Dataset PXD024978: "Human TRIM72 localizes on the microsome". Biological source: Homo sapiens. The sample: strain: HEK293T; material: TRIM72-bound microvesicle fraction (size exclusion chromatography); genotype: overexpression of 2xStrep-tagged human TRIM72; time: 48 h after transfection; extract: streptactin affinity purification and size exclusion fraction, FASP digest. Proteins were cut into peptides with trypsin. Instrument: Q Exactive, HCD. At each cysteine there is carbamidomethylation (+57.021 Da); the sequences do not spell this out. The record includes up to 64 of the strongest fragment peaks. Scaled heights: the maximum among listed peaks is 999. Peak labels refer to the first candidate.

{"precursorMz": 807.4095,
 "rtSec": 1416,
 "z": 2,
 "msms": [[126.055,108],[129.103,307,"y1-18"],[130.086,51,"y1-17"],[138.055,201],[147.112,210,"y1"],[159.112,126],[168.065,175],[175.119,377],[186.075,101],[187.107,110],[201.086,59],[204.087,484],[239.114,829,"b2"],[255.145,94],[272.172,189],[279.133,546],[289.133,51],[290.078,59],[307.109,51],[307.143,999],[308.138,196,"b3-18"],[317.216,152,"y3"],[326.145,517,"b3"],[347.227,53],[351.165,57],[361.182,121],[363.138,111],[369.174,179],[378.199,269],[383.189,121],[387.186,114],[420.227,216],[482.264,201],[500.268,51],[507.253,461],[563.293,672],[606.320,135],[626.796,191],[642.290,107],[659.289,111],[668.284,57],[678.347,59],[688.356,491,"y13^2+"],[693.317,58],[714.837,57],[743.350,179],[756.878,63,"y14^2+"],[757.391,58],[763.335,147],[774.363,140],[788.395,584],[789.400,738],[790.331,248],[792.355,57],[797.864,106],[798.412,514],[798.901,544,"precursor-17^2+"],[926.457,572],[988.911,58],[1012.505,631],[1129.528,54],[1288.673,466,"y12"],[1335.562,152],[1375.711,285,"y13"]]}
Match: THSPSSKDEQSIGLK
Match probability: 0.90
Mods: none; Monoisotopic mass: 1612.8057 Da; Intensity explained: 27%; Bonds covered: 5 of 14; Precursor neutral mass: 1612.804 Da; Residues whose order the peaks leave open: P4-I12, G13-L14